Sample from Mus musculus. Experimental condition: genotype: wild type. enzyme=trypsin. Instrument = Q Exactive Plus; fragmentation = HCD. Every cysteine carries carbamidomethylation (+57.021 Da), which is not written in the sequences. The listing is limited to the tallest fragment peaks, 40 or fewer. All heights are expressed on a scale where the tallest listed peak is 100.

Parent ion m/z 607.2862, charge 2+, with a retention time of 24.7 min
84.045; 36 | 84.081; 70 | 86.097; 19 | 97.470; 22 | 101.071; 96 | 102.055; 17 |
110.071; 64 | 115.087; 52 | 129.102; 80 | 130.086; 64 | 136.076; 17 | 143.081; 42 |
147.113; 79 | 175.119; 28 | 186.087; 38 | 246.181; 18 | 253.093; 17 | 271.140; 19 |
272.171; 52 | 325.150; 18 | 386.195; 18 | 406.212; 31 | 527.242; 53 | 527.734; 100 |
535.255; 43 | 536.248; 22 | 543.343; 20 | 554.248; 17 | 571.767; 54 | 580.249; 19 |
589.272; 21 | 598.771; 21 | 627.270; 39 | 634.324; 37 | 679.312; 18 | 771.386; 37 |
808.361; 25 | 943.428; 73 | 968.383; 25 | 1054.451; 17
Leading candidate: AAQGDHVECVK [99%]
Modifications: only the fixed ones
Molecular formula: C49H80N16O18S
Monoisotopic mass: 1212.5557 Da
Mass error: +1.8 ppm
Explained intensity: 82%
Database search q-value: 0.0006
Protein match: Ankyrin-2 (Ank2, Q8C8R3)
Position in protein: 339-349
Cleavage: one end was not made by the enzyme
Stretches of unproven order: G4-D5
Interpreted peaks:
ion	m/z
imm. E-H2O	84.05
imm. K-NH3	84.08
imm. Q	101.07
imm. E	102.06
imm. H	110.07
a2	115.09
y1-H2O	129.10
y1-NH3	130.09
b2	143.08
y1	147.11
int. QG	186.09
y2	246.18
int. DH	253.09
b3	271.14
y6^2	386.20
y3	406.21
y9-H2O^2	527.24
y9-NH3^2	527.73
y4	535.26
y9^2	536.25
y10^2	571.77
b6	580.25
precursor-NH3^2	598.77
y5	634.32
b7	679.31
y6	771.39
b8	808.36
y8	943.43
b9	968.38